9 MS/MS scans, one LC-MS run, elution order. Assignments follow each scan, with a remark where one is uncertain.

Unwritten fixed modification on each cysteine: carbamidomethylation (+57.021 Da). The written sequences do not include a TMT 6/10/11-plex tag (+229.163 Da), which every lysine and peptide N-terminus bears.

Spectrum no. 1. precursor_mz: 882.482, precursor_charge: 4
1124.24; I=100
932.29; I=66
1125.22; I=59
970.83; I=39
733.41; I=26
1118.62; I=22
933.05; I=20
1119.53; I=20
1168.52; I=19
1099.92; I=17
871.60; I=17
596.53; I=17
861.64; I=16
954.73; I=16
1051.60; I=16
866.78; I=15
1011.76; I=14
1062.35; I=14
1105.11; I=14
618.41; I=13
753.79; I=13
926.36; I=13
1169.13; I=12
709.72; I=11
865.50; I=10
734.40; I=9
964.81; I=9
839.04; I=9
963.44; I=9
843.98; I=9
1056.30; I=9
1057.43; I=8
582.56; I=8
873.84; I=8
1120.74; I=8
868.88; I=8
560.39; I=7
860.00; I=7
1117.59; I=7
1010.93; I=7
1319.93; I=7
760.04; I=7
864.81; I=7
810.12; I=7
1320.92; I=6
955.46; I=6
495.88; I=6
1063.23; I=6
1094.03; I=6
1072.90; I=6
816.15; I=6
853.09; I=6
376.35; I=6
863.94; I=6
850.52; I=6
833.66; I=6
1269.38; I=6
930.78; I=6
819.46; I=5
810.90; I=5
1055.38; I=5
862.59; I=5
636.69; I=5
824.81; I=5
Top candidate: LCDDTKPETFNQLWTVEEQKK picked at isotope +1 [good]
Formula: C146[13C]16H257N33[15N]4O47S
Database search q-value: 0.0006
Source protein: ZZ-type zinc finger-containing protein 3 (ZZZ3, Q8IYH5)
Ions assigned: 376.35 is y1 | 861.64 is y3 | 495.88 is y4(2+) | 560.39 is y5(2+) | 1319.93 is y7 | 753.79 is y8(2+) | 810.12 is y9(2+) | 1055.38 is y13(2+) | 1168.52 is y15(2+) | 932.29 is y17(3+) | 618.41 is b3 | 733.41 is b4 | 596.53 is b6(2+) | 709.72 is b8(2+) | 760.04 is b9(2+) | 833.66 is b10(2+) | 954.73 is b12(2+) | 734.40 is b4+i | 862.59 is y3+i | 1320.92 is y7+i

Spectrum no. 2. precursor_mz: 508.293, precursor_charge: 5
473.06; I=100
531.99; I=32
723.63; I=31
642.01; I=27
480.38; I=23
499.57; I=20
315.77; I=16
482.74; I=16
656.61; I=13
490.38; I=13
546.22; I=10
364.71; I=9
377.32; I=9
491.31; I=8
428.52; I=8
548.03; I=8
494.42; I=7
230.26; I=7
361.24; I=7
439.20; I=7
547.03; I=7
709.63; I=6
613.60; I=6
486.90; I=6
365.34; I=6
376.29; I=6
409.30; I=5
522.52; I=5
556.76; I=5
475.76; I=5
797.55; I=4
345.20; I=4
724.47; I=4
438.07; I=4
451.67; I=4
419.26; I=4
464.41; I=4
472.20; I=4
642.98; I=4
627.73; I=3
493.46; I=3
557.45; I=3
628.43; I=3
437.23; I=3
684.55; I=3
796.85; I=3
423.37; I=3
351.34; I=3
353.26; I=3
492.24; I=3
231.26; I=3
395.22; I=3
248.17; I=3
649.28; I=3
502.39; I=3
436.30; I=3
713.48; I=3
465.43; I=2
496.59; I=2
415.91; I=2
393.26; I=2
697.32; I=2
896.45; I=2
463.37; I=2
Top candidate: HSDELTSLLGYFPNKK picked at isotope +1 [fair]
Ions assigned: 376.29 is y1 | 473.06 is y4(2+) | 546.22 is y5(2+) | 656.61 is y7(2+) | 642.01 is b10(2+) | 723.63 is b11(2+) | 436.30 is b2-H2O

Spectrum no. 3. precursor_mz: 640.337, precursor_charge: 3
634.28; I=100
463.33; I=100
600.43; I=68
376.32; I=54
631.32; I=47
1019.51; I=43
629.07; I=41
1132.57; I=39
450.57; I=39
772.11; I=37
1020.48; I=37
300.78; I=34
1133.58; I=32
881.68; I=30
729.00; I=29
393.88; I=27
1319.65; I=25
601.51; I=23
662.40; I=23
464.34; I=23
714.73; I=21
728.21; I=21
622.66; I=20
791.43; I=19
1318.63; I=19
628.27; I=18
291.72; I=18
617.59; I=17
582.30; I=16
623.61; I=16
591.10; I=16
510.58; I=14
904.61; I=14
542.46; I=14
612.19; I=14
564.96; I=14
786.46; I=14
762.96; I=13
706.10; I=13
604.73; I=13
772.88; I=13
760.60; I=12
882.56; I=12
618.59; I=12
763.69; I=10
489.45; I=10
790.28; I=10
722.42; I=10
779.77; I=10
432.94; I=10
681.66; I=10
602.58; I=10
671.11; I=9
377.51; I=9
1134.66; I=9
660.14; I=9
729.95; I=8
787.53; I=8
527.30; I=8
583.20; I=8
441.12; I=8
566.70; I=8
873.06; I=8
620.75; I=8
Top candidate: MWDELDLWHSK picked at isotope +1 [firm]
Formula: C83[13C]8H134N18[15N]2O23S
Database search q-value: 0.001
Source protein: Nesprin-2 (SYNE2, Q8WXH0)
Ions assigned: 376.32 is y1 | 463.33 is y2 | 600.43 is y3 | 786.46 is y4 | 393.88 is y4(2+) | 450.57 is y5(2+) | 629.07 is y8(2+) | 779.77 is y10(2+) | 662.40 is b3 | 791.43 is b4 | 904.61 is b5 | 1019.51 is b6 | 510.58 is b6(2+) | 1132.57 is b7 | 566.70 is b7(2+) | 1318.63 is b8 | 660.14 is b8(2+) | 772.11 is b10(2+) | 620.75 is y8-NH3(2+) | 762.96 is b10-H2O(2+) | 300.78 is y5(3+) or y3(2+) | 377.51 is y1+i | 464.34 is y2+i | 601.51 is y3+i | 787.53 is y4+i | 1133.58 is b7+i

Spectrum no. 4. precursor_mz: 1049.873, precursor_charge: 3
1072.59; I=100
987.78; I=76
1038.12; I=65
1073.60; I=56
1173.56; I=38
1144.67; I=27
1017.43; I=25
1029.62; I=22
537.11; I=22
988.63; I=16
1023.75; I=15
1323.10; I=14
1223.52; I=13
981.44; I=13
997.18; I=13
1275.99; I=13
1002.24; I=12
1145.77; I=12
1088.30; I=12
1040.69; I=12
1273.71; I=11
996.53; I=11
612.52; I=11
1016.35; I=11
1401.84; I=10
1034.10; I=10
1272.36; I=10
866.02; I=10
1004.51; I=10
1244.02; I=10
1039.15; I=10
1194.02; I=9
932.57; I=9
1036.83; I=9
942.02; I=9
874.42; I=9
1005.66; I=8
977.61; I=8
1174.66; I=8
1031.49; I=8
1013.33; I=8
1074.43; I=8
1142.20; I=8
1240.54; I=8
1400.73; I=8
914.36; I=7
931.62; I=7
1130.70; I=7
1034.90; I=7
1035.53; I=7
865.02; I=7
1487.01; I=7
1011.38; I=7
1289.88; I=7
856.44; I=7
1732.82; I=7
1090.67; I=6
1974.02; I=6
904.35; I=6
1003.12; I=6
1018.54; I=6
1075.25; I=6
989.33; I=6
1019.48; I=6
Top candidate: LPTAPFGCAPGTSFLQVTPPTSQNTTAR picked at isotope +1 [good]
Formula: C136[13C]4H221N36[15N]O43S
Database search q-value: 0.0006
Source protein: Zinc finger protein 280C (ZNF280C, Q8ND82)
Ions assigned: 1072.59 is y10 | 1173.56 is y11 | 1400.73 is y13 | 1002.24 is y19(2+) | 612.52 is b4 | 856.44 is b6 | 1144.67 is b9 | 1974.02 is b17 | 987.78 is b17(2+) | 1487.01 is b27(2+) | 865.02 is b15-H2O(2+) | 874.42 is y16(2+) or b15(2+) | 1145.77 is b9+i | 1174.66 is y11+i

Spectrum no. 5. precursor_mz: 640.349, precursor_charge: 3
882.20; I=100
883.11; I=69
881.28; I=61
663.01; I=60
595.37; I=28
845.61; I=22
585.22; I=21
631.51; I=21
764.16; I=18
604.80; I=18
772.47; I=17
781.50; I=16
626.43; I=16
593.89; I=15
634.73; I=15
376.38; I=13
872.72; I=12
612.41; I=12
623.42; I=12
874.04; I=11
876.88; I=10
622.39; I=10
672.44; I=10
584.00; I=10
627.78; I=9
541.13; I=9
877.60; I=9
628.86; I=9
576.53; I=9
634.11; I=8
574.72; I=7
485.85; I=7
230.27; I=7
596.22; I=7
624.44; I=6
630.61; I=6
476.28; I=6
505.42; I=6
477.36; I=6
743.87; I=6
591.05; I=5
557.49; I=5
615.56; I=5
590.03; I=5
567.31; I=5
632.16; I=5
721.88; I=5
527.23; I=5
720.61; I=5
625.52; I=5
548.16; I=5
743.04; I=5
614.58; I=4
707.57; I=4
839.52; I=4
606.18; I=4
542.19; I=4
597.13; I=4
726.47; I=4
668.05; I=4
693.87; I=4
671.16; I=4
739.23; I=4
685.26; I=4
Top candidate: YSDMIVAAIQAEK with a sodium ion in place of a proton (+21.982 Da); the site is not settled [good]
Source protein: Histone H1.0 (H1-0, P07305)
Ions assigned: 376.38 is y1 | 527.23 is y2 | 663.01 is y10(2+) | 720.61 is y11(2+) | 764.16 is y12(2+) | 595.37 is b3 | 505.42 is b7(2+) | 772.47 is b12(2+) | 567.31 is a3 | 541.13 is y8(2+) or b8(2+) | 634.73 is parent-H2O(3+) | 596.22 is b3+i

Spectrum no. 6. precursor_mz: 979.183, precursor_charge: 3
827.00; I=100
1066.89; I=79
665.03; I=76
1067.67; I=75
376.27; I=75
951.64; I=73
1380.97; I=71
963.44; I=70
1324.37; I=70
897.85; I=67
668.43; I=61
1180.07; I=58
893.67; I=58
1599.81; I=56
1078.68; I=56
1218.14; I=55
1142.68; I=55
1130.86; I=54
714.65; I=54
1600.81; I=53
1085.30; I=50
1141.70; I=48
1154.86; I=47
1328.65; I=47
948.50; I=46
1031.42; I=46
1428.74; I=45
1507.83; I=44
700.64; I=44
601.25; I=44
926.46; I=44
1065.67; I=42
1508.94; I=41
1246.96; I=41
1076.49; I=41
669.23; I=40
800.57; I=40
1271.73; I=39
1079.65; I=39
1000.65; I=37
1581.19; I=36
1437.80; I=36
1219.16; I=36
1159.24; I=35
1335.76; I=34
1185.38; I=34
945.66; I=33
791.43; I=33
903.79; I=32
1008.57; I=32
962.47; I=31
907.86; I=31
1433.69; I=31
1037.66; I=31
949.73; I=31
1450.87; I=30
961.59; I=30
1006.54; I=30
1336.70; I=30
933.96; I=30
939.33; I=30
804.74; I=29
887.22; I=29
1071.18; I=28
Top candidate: LDNDISLEAQVGDPNSFLNYLVLR picked at isotope +1 [good]
Formula: C128[13C]4H209N32[15N]O42
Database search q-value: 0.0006
Source protein: [Pyruvate dehydrogenase [acetyl-transferring]]-phosphatase 1, mitochondrial (PDP1, Q9P0J1)
Ions assigned: 1037.66 is y8 | 1335.76 is y11 | 1450.87 is y12 | 1507.83 is y13 | 903.79 is y16(2+) | 887.22 is b6 | 1000.65 is b7 | 1328.65 is b10 | 1599.81 is b13 | 1218.14 is b20(2+) | 1324.37 is b22(2+) | 1380.97 is b23(2+) | 800.57 is b13(2+) or b5 | 1336.70 is y11+i | 1508.94 is y13+i | 1600.81 is b13+i

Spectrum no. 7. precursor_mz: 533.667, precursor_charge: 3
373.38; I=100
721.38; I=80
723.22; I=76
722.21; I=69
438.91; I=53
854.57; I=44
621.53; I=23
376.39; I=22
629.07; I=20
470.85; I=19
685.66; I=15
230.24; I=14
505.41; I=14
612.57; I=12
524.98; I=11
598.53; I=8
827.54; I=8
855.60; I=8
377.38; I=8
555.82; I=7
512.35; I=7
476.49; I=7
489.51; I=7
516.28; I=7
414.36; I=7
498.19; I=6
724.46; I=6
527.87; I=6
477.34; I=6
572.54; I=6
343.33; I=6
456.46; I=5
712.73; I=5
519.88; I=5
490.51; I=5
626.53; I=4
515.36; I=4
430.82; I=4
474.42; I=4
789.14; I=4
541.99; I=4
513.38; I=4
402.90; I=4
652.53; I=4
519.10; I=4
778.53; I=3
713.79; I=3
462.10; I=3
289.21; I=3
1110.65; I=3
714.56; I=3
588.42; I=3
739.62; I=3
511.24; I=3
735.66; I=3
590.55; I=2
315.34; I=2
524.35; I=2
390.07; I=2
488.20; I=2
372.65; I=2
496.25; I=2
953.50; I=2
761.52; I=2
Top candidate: ILGLLDAYLK + a sodium ion in place of a proton (+21.982 Da) (site open) [good]
Source protein: Elongation factor 1-gamma (EEF1G, P26641)
Ions assigned: 376.39 is y1 | 489.51 is y2 | 652.53 is y3 | 723.22 is y4 | 430.82 is y5(2+) | 572.54 is y8(2+) | 629.07 is y9(2+) | 343.33 is b1 | 456.46 is b2 | 626.53 is b4 | 739.62 is b5 | 438.91 is b6(2+) | 474.42 is b7(2+) | 1110.65 is b8 | 612.57 is b9(2+) | 315.34 is a1 | 598.53 is a4 | 377.38 is y1+i

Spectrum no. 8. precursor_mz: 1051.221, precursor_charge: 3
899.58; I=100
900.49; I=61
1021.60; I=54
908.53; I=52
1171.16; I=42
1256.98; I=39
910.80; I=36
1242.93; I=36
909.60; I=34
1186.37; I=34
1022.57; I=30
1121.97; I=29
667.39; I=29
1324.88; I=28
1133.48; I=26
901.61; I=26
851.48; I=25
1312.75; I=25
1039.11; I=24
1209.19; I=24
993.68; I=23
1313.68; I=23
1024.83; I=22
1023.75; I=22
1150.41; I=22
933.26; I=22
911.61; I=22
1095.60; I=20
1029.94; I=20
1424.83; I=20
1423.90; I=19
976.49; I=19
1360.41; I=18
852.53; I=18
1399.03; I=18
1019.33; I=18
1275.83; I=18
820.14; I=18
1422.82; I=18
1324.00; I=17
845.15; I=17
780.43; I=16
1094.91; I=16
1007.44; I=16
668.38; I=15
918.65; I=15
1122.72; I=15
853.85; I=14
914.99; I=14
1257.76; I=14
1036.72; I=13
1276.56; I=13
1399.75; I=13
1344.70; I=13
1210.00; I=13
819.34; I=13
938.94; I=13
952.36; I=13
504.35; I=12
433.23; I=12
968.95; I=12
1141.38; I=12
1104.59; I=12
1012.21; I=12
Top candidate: ALEEAGVPVDLVGGTSIGSFIGALYAEER picked at isotope +2 [good]
Formula: C138[13C]4H226N33[15N]O46
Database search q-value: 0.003
Source protein: Patatin-like phospholipase domain-containing protein 6 (PNPLA6, Q8IY17)
Ions assigned: 433.23 is y3 | 504.35 is y4 | 667.39 is y5 | 780.43 is y6 | 851.48 is y7 | 908.53 is y8 | 1021.60 is y9 | 1312.75 is y12 | 899.58 is b7 | 1095.60 is b9 | 1422.82 is b12 | 1121.97 is b21(2+) | 1150.41 is b22(2+) | 1324.00 is b25(2+) | 1423.90 is b27(2+) | 910.80 is b17-H2O(2+) | 1141.38 is b22-H2O(2+) | 668.38 is y5+i | 900.49 is b7+i | 909.60 is y8+i | 1022.57 is y9+i | 1313.68 is y12+i

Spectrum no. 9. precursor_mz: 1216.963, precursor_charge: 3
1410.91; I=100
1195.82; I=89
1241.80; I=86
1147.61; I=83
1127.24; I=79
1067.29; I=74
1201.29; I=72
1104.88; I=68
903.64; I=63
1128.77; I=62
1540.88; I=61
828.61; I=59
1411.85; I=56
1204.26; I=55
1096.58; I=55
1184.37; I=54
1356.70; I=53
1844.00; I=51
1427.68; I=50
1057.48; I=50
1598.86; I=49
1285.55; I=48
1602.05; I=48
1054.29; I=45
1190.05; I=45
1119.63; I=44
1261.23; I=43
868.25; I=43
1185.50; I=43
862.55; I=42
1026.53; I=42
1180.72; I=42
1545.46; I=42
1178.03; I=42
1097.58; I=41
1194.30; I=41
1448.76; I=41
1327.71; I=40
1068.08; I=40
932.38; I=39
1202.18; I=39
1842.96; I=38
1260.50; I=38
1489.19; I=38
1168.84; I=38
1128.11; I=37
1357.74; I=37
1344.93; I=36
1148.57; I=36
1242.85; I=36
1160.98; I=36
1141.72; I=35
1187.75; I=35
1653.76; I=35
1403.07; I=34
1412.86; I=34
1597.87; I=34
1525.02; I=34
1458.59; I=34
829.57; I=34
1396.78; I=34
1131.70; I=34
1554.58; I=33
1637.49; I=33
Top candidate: LYQVEYAMEAIGHAGTCLGILANDGVLLAAER picked at isotope +1 [firm]
Formula: C158[13C]4H260N41[15N]O49S2
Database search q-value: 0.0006
Source protein: Proteasome subunit alpha type-4 (PSMA4, P25789)
Ions assigned: 828.61 is y8 | 1057.48 is y10 | 1128.77 is y11 | 1241.80 is y12 | 1525.02 is y15 | 1842.96 is y18 | 1026.53 is y20(2+) | 1458.59 is y28(2+) | 1653.76 is y31(2+) | 862.55 is b5 | 1096.58 is b7 | 1356.70 is b9 | 1427.68 is b10 | 1540.88 is b11 | 1597.87 is b12 | 903.64 is b14(2+) | 1147.61 is b19(2+) | 1204.26 is b20(2+) | 1410.91 is b24(2+) | 1489.19 is b26(2+) | 1545.46 is b27(2+) | 1602.05 is b28(2+) | 1637.49 is b29(2+) | 829.57 is y8+i | 1097.58 is b7+i | 1242.85 is y12+i | 1357.74 is b9+i | 1844.00 is y18+i

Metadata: Taxonomy: Homo sapiens. Digestion protease: trypsin. Setup: Orbitrap Fusion Lumos, CID. Fragments were measured at unit resolution, so match them within 0.5 m/z.